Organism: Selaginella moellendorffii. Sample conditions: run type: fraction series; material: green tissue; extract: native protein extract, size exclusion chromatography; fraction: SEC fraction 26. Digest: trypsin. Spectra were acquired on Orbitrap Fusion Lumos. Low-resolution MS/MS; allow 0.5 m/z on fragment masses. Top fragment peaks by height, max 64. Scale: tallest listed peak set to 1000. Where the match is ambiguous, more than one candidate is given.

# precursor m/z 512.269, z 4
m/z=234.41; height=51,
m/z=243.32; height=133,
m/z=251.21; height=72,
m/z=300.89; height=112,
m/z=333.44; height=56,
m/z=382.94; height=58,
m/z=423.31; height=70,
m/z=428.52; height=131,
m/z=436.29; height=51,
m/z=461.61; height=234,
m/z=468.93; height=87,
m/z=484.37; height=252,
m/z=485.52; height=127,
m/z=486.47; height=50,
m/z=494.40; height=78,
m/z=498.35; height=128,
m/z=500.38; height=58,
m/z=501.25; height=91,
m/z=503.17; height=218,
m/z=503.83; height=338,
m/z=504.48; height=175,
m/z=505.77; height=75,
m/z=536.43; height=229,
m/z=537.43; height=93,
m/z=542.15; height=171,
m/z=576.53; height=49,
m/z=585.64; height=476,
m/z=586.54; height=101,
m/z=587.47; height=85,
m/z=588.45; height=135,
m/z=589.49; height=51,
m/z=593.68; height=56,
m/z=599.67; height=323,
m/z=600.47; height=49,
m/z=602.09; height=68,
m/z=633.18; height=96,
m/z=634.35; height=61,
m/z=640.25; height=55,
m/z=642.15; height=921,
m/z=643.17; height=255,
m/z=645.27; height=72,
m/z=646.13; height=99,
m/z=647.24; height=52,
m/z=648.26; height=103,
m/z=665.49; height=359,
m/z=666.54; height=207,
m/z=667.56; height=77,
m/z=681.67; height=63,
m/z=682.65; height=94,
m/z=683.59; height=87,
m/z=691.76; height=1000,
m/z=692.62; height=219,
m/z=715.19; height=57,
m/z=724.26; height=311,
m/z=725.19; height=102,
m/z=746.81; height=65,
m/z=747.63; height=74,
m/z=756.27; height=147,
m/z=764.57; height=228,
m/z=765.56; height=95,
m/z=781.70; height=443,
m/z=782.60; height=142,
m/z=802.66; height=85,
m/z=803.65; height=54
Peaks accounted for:
691.76	y12++
642.15	y11++
585.64	y10++
781.70	b14++
665.49	b6+
599.67	y16+++
724.26	b13++
461.61	y12+++
536.43	b5+
764.57	b7+
542.15	y9++ or y14+++
756.27	y13++
243.32	y4++
428.52	y11+++
300.89	y5++
765.56	b7+ isotope
537.43	b5+ isotope
251.21	b2+
423.31	b4+
602.09	b11++
382.94	b7++
333.44	b6++
Peptide call: IHGDIEVISHTEDDPLKK
P(correct): 0.99
Modifications: none
Elemental formula: C89H144N24O31
Share of listed intensity explained: 56%
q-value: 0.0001
Order not shown by the fragments: I1-H2, G3-D4, S9-T11, E12-D13, P15-K18